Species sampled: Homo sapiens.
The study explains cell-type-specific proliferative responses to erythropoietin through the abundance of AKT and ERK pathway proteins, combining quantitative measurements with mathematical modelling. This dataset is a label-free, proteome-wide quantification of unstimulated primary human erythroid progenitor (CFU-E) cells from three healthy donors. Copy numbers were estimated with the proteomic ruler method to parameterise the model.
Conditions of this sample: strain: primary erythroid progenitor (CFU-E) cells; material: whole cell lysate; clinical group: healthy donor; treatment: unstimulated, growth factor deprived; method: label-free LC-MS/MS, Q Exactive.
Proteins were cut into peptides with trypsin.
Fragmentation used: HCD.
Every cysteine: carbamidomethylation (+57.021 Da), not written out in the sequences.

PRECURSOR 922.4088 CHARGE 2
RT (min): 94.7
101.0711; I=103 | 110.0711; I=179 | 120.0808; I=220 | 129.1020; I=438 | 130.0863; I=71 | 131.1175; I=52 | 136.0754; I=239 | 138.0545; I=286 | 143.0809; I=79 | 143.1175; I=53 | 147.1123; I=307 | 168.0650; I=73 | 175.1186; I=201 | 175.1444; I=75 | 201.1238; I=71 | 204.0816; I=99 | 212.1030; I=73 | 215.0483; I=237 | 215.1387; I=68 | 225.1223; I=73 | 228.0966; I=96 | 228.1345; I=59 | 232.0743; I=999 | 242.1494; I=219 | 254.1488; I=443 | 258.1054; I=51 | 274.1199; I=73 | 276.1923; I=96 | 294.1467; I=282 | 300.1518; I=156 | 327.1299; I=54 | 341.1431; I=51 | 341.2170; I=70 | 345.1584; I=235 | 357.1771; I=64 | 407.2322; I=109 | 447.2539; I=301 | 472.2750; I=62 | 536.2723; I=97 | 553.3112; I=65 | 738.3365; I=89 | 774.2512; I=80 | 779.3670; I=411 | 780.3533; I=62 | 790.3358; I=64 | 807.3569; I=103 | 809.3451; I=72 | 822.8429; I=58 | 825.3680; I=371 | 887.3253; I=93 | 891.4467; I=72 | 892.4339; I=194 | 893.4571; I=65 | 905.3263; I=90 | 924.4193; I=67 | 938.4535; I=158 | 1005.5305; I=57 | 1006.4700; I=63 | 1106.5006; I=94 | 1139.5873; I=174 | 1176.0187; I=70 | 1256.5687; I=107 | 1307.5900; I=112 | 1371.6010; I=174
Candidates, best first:
1. ACLQDSYDNLQEIM(ox)K - high
PTMs: oxidation on M14; Elemental formula: C76H122N20O29S2; Theoretical neutral mass: 1842.8128 Da; Matched intensity: 37%; Bond coverage: 10 of 14; Source protein: Kinesin-like protein KIF15 (KIF15, Q9NS87); Order not shown by the fragments: A1-C2, S6-Y7, N9-Q11
Peaks accounted for:
101.0711 → immonium Q
129.1020 → y1-H2O
130.0863 → y1-NH3
136.0754 → immonium Y
147.1123 → y1
204.0816 → a2
232.0743 → b2
294.1467 → y2
345.1584 → b3
357.1771 → int LQD
407.2322 → y3
472.2750 → y4-CH4SO
536.2723 → y4
891.4467 → y7
1006.4700 → y8
1256.5687 → y10
1371.6010 → y11